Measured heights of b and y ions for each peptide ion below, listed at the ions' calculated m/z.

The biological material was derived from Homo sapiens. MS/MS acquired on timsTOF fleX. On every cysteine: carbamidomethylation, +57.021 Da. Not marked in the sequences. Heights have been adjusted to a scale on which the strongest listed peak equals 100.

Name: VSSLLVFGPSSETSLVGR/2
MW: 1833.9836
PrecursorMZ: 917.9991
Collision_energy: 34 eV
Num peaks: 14
387.224 55 b4
500.308 34 b5
531.325 35 y5
599.376 66 b6
632.373 14 y6
746.445 34 b7
803.466 69 b8
848.447 43 y8
1032.532 7 y10
1089.553 100 y11
1236.622 86 y12
1335.690 26 y13
1391.705 16 b14
1603.858 14 b16

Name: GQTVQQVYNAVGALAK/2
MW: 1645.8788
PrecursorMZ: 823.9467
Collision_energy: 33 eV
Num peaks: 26
218.150 17 y2
287.135 14 b3
331.234 32 y3
386.203 39 b4
402.271 12 y4
459.293 87 y5
514.262 41 b5
558.361 88 y6
629.398 48 y7
642.321 17 b6
741.389 70 b7
743.441 72 y8
904.452 22 b8
906.504 100 y9
1005.573 51 y10
1018.495 12 b9
1089.532 7 b10
1133.631 48 y11
1188.601 14 b11
1245.622 12 b12
1261.690 37 y12
1316.659 13 b13
1360.758 16 y13
1429.743 26 b14
1461.806 4 y14
1500.781 9 b15

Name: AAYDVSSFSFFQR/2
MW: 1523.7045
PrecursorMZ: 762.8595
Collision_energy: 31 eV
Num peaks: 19
303.178 64 y2
306.145 51 b3
421.172 70 b4
450.246 51 y3
520.240 67 b5
597.314 37 y4
607.272 58 b6
684.346 100 y5
694.304 18 b7
831.415 99 y6
841.373 38 b8
918.447 17 y7
928.405 39 b9
1005.479 96 y8
1075.473 6 b10
1104.547 18 y9
1219.574 43 y10
1350.600 8 b12
1382.638 6 y11

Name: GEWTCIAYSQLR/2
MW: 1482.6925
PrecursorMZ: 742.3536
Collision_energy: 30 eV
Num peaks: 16
373.151 100 b3
416.262 48 y3
474.198 16 b4
503.294 67 y4
634.229 62 b5
666.357 100 y5
737.394 82 y6
747.313 86 b6
818.350 33 b7
850.478 20 y7
981.413 14 b8
1010.509 6 y8
1111.556 33 y9
1196.504 7 b10
1297.636 29 y10
1309.588 16 b11

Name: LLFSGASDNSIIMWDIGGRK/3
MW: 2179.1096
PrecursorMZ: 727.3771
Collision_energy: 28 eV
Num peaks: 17
227.175 37 b2
374.244 27 b3
461.276 25 b4
530.341 26 y5
538.289 42 y9^2
589.334 22 b6
676.366 29 b7
831.447 13 y7
831.917 32 y15^2
860.428 57 y16^2
903.944 100 y17^2
962.488 24 y8
977.478 42 y18^2
1034.020 32 y19^2
1075.572 10 y9
1105.552 6 b11
1349.677 24 b13

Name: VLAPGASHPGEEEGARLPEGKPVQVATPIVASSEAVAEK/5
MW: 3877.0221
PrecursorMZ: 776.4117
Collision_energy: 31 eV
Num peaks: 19
347.193 14 y3
367.190 100 y7^2
446.225 47 y9^2
446.261 22 y4
495.759 26 y10^2
517.298 33 y5
600.827 44 y12^2
646.341 44 y6
701.833 39 b15^2
733.373 43 y7
779.884 12 b16^2
820.405 76 y8
836.426 34 b17^2
887.473 19 b10
891.442 37 y9
990.510 19 y10
1042.032 24 b21^2
1103.594 25 y11
1200.647 25 y12

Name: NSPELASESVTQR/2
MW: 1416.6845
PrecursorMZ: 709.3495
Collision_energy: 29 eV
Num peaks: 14
303.178 82 y2
404.225 67 y3
428.178 89 b4
503.294 62 y4
541.262 60 b5
590.326 100 y5
612.299 47 b6
699.331 62 b7
719.368 57 y6
806.400 89 y7
877.437 100 y8
990.521 76 y9
1119.564 23 y10
1216.617 52 y11

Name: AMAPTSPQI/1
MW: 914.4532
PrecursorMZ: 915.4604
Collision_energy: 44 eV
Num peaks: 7
357.213 100 y3
444.245 47 y4
559.254 14 b6
642.346 98 y6
656.307 35 b7
713.383 46 y7
784.366 43 b8

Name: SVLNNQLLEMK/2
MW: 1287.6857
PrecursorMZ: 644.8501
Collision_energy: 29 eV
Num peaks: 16
278.153 56 y2
300.192 62 b3
407.196 100 y3
414.235 57 b4
520.280 57 y4
528.278 39 b5
633.364 48 y5
656.336 49 b6
761.423 59 y6
769.420 27 b7
875.466 21 y7
882.504 33 b8
989.508 72 y8
1011.547 9 b9
1102.593 85 y9
1142.587 20 b10

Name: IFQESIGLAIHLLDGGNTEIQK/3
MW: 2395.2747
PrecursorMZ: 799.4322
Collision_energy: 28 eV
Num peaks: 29
261.160 41 b2
388.255 91 y3
389.218 100 b3
481.233 22 y9^2
518.261 55 b4
605.293 62 b5
618.346 21 y5
662.846 70 y12^2
718.377 40 b6
718.419 36 b13^2
719.388 64 y13^2
732.389 48 y6
754.907 65 y14^2
775.398 58 b7
804.443 82 b15^2
811.449 26 y15^2
839.960 19 y16^2
846.432 62 y8
888.483 8 b8
896.502 39 y17^2
940.018 59 y18^2
940.499 98 b18^2
959.520 43 b9
961.458 47 y9
1004.539 70 y19^2
1005.021 51 b19^2
1068.568 26 y20^2
1072.604 20 b10
1142.103 48 y21^2

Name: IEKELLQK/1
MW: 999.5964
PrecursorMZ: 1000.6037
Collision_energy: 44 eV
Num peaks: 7
500.271 59 b4
501.340 60 y4
613.356 100 b5
630.382 52 y5
726.440 26 b6
758.477 84 y6
854.498 40 b7

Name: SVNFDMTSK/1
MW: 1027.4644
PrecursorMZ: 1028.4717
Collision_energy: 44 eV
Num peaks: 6
466.233 73 y4
563.246 100 b5
581.260 13 y5
728.328 33 y6
795.334 51 b7
842.371 69 y7

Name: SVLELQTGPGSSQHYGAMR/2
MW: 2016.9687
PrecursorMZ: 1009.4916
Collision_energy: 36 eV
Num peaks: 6
434.218 89 y4
734.340 68 y6
949.431 96 y8
1069.552 77 b11
1156.584 89 b12
1476.665 100 y14